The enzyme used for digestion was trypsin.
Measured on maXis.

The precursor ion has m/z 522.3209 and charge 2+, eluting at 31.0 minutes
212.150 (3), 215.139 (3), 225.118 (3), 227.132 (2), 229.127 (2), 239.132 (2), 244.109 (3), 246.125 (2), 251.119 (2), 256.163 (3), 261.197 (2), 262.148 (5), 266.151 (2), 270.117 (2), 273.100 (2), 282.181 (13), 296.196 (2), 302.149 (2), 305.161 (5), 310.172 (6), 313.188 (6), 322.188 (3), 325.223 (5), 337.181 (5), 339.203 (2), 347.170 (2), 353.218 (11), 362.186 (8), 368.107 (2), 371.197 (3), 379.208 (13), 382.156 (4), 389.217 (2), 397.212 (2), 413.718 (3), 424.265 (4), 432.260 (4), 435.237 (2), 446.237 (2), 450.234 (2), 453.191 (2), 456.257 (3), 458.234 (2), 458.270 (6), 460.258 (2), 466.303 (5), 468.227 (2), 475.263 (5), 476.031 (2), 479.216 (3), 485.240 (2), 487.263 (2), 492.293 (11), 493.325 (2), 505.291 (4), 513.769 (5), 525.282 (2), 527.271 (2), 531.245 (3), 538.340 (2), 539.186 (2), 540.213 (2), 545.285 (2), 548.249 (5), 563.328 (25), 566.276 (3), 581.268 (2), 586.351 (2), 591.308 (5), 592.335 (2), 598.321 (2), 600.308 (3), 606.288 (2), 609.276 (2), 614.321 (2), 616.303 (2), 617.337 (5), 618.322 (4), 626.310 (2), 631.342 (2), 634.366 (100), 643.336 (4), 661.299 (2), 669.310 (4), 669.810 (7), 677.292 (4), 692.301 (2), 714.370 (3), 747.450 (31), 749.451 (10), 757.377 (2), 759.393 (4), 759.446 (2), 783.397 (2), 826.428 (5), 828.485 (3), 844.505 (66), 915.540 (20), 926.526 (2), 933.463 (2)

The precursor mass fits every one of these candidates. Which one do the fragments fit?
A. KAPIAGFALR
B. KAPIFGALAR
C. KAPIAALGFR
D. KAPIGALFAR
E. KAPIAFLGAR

C. Ion types: b and y; matched: 7 for A, 5 for B, 9 for C, 6 for D and 6 for E.

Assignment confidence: 99%
Peak labels:
m/z 256.163: internal-IAA
m/z 282.181: internal-API
m/z 305.161: y2-NH3
m/z 313.188: internal-AALG
m/z 322.188: y2
m/z 353.218: b8-NH3 2+
m/z 362.186: y3-NH3
m/z 379.208: y3
m/z 389.217: internal-ALGF
m/z 458.270: y9 2+
m/z 466.303: internal-PIAAL
m/z 475.263: y4-NH3
m/z 492.293: y4
m/z 563.328: y5
m/z 617.337: y6-NH3
m/z 634.366: y6
m/z 747.450: y7
m/z 844.505: y8
m/z 915.540: y9